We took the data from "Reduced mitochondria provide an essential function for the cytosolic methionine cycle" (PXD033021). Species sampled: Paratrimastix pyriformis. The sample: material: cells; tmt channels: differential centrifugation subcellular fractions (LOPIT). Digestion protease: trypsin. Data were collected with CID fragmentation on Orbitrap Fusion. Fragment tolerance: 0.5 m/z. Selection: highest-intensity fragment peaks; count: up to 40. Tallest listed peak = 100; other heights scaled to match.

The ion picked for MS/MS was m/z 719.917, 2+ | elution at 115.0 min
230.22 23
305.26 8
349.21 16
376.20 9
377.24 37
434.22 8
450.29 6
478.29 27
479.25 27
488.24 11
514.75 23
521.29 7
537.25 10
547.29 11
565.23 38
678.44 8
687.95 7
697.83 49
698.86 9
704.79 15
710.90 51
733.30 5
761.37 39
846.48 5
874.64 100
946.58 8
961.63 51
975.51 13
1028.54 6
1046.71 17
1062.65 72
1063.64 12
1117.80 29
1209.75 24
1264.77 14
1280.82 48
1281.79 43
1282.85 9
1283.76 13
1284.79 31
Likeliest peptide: [TMT6plex]-FTSPVITAAFR (0.99)
Chemical formula: C65[13C]4H108N15[15N]O17
Monoisotopic mass: 1437.8183 Da
Backbone bonds with an ion: 8 of 10
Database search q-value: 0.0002
Protein match: Phytoene desaturase (PAPYR_2440, A0ABQ8UQD9)
Organism: Paratrimastix pyriformis
Residues whose order the peaks leave open: P4-V5, I6-T7
Annotation: y8 = 874.64, y10 = 1062.65, p-H2O^2+ = 710.90, y9 = 961.63, b5 = 761.37, y5 or b3 = 565.23, b1 = 377.24, b9 = 1117.80, b2 = 478.29, b8 = 1046.71, a1 = 349.21, b10 = 1264.77, b7 = 975.51, y10 iso1 = 1063.64, b3-H2O or y5-H2O = 547.29, a3 = 537.25, y3-NH3 = 376.20, y6 = 678.44, y2-NH3 = 305.26, a2 = 450.29, b8-H2O = 1028.54, a5 = 733.30, a6 = 846.48